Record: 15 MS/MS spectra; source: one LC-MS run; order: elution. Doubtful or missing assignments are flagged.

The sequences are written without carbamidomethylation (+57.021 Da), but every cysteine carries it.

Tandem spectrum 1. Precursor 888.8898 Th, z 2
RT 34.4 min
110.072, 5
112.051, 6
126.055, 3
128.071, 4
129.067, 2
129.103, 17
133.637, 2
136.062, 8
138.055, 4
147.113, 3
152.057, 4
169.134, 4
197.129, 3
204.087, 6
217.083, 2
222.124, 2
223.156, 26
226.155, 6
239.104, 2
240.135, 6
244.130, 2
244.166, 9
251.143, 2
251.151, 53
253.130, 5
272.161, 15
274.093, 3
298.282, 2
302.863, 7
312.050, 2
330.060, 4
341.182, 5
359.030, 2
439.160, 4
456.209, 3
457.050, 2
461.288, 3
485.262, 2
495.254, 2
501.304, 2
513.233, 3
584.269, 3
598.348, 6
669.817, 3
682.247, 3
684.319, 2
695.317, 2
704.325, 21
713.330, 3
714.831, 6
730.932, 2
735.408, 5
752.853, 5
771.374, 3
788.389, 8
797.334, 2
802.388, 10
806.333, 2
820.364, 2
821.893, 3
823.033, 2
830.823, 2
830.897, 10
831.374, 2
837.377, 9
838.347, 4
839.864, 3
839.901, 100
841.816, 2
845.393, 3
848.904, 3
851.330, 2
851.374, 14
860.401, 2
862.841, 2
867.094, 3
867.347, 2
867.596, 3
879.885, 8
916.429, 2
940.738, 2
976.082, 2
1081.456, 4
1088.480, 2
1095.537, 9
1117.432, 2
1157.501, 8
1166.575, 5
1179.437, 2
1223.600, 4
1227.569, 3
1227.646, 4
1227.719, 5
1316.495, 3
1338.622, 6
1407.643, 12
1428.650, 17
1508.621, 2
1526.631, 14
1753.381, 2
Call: unknown
Observed mass: 1775.765 Da

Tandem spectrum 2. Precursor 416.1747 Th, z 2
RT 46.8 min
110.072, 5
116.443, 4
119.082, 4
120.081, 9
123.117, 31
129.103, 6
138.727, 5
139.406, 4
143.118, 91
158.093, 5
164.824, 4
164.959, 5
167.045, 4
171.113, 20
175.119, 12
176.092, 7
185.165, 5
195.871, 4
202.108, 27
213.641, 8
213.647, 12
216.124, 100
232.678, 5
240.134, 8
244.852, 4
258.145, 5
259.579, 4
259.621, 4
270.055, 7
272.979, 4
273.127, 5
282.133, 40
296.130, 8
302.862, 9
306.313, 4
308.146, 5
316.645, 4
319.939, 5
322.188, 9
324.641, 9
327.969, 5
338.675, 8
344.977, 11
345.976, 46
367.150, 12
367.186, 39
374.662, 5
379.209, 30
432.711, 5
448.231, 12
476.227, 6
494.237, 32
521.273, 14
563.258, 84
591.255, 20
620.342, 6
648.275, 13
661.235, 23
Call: GLS[+79.9663]DGFR (prob. 98%)
Elemental formula: C32H51N10O14P; Observed mass: 830.335 Da
Annotation:
120.08 → imm. F
143.12 → a2
158.09 → y1-NH3
171.11 → b2
175.12 → y1
240.13 → b3-H3PO4
282.13 → y5-H3PO4^2
322.19 → y2
338.68 → y6-H3PO4^2
367.19 → p-H3PO4^2
379.21 → y3
476.23 → y4-H2O
494.24 → y4
563.26 → y5-H3PO4
661.24 → y5

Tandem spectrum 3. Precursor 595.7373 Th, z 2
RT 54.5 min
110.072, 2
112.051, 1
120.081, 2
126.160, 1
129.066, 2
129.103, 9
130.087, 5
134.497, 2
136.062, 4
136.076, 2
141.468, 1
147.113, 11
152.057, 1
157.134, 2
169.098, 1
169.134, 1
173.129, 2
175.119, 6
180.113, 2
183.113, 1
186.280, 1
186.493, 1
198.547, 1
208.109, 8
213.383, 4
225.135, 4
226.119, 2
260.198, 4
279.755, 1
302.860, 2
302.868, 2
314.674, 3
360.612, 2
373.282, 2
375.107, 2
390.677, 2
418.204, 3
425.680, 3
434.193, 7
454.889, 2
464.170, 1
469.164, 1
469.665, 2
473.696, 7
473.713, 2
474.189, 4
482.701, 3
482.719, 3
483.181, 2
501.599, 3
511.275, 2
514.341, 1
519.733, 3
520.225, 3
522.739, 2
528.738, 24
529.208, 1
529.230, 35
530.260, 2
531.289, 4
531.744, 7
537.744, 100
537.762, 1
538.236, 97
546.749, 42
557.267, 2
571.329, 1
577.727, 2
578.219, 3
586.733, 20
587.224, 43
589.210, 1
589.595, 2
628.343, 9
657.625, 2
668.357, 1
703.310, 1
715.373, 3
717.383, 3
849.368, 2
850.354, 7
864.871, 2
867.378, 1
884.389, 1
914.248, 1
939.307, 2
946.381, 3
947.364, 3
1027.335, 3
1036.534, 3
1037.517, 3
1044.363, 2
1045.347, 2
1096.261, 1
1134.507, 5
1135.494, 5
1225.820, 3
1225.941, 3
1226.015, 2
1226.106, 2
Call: no peptide assigned
Observed mass: 1189.460 Da

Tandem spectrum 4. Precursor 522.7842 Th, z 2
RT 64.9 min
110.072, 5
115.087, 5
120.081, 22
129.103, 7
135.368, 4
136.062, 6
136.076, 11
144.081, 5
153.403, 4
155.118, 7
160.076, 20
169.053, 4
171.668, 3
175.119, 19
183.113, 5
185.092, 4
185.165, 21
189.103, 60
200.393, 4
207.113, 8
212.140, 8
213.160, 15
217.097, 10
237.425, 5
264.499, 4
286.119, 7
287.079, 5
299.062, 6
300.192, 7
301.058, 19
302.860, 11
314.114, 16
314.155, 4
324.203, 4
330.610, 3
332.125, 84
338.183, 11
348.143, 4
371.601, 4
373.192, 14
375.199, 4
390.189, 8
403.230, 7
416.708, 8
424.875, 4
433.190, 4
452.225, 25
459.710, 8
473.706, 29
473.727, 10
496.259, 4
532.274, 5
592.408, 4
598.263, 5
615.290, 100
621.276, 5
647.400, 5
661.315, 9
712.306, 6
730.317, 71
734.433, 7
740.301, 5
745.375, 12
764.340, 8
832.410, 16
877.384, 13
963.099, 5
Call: no reliable match
Observed mass: 1043.554 Da

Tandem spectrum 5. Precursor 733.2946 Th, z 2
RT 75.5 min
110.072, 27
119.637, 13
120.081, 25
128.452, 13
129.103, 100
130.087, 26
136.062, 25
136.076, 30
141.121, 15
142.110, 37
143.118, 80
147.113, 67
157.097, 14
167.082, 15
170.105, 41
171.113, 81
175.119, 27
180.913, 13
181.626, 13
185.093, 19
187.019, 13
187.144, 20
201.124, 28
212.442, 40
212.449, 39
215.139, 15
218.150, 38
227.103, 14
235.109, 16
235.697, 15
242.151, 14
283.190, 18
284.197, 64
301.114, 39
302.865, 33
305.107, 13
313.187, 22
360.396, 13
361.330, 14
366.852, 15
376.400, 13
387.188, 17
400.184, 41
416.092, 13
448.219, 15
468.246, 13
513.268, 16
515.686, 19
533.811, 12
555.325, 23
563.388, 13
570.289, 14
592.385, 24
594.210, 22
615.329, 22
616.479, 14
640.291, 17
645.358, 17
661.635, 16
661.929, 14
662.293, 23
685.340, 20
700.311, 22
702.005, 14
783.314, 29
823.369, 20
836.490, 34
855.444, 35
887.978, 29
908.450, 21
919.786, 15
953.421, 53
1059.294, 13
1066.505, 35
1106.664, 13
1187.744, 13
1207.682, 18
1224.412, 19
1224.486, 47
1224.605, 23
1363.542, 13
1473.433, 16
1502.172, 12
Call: no confident match
Observed mass: 1464.575 Da

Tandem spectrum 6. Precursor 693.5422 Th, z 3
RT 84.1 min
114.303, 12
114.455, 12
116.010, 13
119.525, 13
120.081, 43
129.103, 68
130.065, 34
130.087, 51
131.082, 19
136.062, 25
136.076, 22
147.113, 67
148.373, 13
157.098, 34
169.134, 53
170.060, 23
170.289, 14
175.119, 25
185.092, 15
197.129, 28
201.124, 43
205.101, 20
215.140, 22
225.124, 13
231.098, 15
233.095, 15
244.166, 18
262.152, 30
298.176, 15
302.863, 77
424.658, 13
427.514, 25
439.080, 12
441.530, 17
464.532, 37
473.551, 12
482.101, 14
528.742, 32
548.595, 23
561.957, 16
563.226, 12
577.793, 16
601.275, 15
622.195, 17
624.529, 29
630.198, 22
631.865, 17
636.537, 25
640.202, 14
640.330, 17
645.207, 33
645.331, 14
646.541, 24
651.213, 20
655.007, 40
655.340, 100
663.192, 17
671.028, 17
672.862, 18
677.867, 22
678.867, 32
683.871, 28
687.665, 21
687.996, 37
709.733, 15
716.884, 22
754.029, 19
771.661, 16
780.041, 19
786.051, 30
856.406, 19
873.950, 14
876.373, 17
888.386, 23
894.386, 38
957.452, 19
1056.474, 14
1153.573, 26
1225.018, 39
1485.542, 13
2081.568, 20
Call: unknown
Observed mass: 2077.605 Da

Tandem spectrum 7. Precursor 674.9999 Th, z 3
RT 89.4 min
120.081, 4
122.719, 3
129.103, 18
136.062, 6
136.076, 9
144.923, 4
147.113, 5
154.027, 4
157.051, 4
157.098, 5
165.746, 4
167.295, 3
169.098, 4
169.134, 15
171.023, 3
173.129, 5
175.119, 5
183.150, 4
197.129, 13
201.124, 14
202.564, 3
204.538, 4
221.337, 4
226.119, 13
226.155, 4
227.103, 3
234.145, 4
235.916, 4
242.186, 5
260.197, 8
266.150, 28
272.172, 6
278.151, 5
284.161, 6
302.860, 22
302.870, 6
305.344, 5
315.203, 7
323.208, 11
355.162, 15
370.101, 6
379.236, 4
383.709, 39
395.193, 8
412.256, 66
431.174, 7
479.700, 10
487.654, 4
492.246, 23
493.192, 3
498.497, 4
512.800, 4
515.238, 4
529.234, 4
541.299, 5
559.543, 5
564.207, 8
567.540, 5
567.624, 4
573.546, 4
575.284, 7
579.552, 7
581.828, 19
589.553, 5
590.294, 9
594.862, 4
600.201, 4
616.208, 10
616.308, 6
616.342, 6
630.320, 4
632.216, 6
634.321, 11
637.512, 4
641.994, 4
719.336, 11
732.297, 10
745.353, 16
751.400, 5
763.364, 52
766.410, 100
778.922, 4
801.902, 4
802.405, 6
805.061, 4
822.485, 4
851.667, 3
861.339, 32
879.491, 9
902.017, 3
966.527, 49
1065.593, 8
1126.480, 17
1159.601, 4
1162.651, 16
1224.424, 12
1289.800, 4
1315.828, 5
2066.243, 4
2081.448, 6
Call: none found
Observed mass: 2021.978 Da

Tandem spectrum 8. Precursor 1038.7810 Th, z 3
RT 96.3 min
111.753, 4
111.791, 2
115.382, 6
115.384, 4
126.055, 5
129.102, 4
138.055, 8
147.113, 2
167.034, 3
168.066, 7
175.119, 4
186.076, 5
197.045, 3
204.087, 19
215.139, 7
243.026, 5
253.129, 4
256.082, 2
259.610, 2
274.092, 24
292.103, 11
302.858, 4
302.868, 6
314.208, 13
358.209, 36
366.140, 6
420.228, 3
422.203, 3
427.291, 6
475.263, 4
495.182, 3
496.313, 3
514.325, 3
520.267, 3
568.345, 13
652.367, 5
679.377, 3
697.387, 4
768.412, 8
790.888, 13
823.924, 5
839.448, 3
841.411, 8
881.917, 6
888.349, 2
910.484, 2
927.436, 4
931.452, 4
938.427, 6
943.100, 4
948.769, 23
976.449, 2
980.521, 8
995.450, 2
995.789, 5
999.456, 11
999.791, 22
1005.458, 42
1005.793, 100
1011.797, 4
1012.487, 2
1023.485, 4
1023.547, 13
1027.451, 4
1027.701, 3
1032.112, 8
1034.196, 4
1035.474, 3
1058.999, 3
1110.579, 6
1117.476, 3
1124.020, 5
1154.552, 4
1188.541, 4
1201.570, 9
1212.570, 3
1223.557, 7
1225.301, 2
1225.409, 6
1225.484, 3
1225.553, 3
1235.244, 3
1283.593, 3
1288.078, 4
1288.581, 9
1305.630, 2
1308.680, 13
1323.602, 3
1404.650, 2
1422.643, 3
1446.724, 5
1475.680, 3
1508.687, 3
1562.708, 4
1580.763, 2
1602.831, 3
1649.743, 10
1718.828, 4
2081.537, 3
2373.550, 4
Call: unassigned
Observed mass: 3113.321 Da

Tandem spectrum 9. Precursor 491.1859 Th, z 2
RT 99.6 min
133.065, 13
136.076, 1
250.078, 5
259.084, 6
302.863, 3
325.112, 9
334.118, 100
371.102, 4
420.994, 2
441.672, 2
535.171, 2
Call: DPNEFNDM (prob. 50%) / anything else (prob. 50%)
Observed mass: 980.357 Da
Annotation: -

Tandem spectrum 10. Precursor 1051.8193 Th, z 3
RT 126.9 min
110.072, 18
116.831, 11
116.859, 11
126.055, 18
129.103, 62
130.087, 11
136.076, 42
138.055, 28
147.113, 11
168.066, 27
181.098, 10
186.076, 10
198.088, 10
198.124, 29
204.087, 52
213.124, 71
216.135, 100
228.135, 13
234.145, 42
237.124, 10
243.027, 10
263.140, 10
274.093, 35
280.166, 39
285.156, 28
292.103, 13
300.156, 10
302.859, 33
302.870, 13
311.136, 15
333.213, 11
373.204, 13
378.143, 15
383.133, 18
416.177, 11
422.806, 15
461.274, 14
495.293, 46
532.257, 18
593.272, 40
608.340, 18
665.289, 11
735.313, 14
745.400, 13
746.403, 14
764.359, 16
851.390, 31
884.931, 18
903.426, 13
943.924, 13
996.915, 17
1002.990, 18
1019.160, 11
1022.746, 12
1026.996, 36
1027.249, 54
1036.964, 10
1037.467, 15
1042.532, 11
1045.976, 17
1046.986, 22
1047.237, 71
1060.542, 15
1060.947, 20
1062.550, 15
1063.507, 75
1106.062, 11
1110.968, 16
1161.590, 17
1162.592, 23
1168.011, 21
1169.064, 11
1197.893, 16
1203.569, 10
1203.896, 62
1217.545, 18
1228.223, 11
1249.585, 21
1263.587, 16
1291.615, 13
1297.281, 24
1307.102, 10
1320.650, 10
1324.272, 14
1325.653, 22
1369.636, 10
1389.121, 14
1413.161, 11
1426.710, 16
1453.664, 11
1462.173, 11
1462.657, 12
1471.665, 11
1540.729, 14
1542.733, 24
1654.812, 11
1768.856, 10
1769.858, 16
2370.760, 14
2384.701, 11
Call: none found
Observed mass: 3152.436 Da

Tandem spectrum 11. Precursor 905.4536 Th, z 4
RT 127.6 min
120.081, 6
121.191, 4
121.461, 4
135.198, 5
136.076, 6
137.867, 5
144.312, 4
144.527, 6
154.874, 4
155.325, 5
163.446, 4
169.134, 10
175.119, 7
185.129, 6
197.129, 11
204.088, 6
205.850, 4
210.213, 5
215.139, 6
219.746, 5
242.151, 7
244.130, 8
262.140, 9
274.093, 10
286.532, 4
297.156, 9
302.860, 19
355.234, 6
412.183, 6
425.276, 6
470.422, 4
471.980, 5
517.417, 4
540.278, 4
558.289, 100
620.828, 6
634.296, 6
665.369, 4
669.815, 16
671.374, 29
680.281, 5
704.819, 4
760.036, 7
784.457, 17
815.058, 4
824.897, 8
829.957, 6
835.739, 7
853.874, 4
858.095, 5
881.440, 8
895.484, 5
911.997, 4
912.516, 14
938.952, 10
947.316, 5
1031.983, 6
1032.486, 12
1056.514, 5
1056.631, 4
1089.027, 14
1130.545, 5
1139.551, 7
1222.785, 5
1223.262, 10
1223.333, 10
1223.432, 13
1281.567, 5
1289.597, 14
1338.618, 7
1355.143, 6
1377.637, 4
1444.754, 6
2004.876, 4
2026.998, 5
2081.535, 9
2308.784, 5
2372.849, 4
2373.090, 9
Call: unidentified
Observed mass: 3617.785 Da

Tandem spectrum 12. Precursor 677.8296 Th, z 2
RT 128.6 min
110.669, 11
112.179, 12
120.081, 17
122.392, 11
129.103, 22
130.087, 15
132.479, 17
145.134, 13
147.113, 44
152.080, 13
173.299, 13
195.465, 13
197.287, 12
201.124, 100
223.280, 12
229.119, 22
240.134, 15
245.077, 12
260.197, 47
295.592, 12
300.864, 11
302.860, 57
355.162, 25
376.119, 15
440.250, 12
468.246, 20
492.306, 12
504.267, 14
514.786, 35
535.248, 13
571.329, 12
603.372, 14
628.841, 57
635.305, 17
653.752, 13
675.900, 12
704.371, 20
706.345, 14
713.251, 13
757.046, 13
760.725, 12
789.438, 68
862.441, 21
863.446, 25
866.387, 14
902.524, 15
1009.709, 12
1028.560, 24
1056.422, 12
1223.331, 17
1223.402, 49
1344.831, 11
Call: DLS[+79.9663]GLDAETLLK (prob. 98%)
Elemental formula: C55H96N13O24P; Observed mass: 1353.645 Da
Annotation:
129.10 → y1-H2O
130.09 → y1-NH3
147.11 → y1
201.12 → a2
229.12 → b2
260.20 → y2
355.16 → b4-H3PO4
468.25 → b5-H3PO4
514.79 → y10-H3PO4^2
571.33 → y11-H3PO4^2
603.37 → y5
628.84 → p-H3PO4^2
789.44 → y7
902.52 → y8
1028.56 → y10-H3PO4

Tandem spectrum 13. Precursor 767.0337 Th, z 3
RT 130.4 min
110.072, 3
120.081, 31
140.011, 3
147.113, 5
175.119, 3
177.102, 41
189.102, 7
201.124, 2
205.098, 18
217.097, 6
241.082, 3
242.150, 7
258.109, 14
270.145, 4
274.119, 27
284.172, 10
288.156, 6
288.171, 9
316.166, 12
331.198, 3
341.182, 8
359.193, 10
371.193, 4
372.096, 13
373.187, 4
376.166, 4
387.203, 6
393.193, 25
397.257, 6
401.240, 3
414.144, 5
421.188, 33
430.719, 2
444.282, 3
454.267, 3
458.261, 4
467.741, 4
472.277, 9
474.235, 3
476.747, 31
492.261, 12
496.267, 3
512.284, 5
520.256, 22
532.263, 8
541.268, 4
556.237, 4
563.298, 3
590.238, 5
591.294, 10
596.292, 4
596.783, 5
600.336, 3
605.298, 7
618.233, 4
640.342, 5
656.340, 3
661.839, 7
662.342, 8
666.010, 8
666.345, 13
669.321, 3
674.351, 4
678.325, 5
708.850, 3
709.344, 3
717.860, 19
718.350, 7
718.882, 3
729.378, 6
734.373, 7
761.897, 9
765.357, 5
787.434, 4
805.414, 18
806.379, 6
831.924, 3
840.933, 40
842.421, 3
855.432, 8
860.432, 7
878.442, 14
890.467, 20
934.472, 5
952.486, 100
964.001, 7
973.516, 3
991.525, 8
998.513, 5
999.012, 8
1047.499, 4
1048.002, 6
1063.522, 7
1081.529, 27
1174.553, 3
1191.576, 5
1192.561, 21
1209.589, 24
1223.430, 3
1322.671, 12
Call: GFS[+79.9663]FVASSLIQEPSQQDLHK picked at isotope +1 (prob. 90%)
Elemental formula: C99H153N26O35P; Observed mass: 2298.079 Da (M+1 peak)
Annotation:
110.07 → imm. H
120.08 → imm. F
147.11 → y1
177.10 → a2
201.12 → internal-SL
205.10 → b2
242.15 → internal-IQ
258.11 → internal-QE
270.15 → internal-SSL-H2O
274.12 → b3-H3PO4
284.17 → y2
288.16 → internal-SSL
359.19 → internal-ASSL
371.19 → internal-IQE
372.10 → b3
397.26 → y3
401.24 → internal-SSLI
414.14 → internal-S[+79.9663]FV
421.19 → b4-H3PO4
467.74 → y8-H2O^2
476.75 → y8^2
512.28 → y4
520.26 → b5-H3PO4
532.26 → y9-H2O^2
541.27 → y9^2
556.24 → internal-PSQQD
590.24 → a5
591.29 → b6-H3PO4
596.29 → y10-H2O^2
596.78 → y10-NH3^2
605.30 → y10^2
618.23 → b5
640.34 → y5
661.84 → y11^2
662.34 → y11^2 isotope
669.32 → internal-PSQQDL
678.33 → b7-H3PO4
761.90 → y13^2
765.36 → b8-H3PO4
805.41 → y14^2
831.92 → y15-H2O^2
840.93 → y15^2
855.43 → y7
878.44 → b9-H3PO4
890.47 → y16^2
934.47 → y8-H2O
952.49 → y8
964.00 → y17^2
991.53 → b10-H3PO4
998.51 → y18-H3PO4^2
999.01 → y18-H3PO4^2 isotope
1047.50 → y18^2
1048.00 → y18^2 isotope
1063.52 → y9-H2O
1081.53 → y9
1191.58 → y10-H2O
1192.56 → y10-NH3
1209.59 → y10
1322.67 → y11

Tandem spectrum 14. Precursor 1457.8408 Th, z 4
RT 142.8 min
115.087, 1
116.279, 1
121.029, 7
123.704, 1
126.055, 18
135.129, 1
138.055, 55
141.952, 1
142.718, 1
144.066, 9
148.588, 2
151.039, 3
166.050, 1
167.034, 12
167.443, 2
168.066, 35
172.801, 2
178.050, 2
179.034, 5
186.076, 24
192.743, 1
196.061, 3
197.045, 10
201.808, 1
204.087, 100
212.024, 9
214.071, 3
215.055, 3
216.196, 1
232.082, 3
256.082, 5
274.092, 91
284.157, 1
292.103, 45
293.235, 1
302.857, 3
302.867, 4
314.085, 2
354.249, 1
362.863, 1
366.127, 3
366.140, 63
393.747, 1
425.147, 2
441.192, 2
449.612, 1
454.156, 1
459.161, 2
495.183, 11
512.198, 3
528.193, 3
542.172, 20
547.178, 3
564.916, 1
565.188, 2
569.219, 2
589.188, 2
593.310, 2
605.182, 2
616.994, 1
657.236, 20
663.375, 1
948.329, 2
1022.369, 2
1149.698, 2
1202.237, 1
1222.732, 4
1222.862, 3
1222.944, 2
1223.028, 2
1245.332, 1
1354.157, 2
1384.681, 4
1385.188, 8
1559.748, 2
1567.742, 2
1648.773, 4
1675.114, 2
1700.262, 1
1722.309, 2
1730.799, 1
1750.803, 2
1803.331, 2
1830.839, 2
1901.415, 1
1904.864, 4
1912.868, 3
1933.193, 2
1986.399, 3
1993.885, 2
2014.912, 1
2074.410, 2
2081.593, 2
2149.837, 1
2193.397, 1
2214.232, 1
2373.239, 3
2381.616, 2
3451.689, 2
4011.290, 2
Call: unidentified
Observed mass: 5827.334 Da

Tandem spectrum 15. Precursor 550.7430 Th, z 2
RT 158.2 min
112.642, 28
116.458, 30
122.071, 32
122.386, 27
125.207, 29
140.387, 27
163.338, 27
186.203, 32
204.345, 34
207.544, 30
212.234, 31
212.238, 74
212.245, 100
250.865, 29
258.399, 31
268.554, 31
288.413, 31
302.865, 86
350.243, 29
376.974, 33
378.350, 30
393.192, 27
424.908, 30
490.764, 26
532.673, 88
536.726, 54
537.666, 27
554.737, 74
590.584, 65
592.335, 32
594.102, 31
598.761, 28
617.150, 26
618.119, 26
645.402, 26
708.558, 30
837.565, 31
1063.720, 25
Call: not identified
Observed mass: 1099.471 Da

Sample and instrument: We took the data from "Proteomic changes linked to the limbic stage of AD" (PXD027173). Sample from Homo sapiens. The sample: material: brain tissue, entorhinal cortex; clinical group: Alzheimer's disease (Braak stage III-IV); extract: Fe(III)-IMAC phosphopeptide enrichment. Peptides were generated by digestion with trypsin. These are HCD spectra acquired on Q Exactive HF.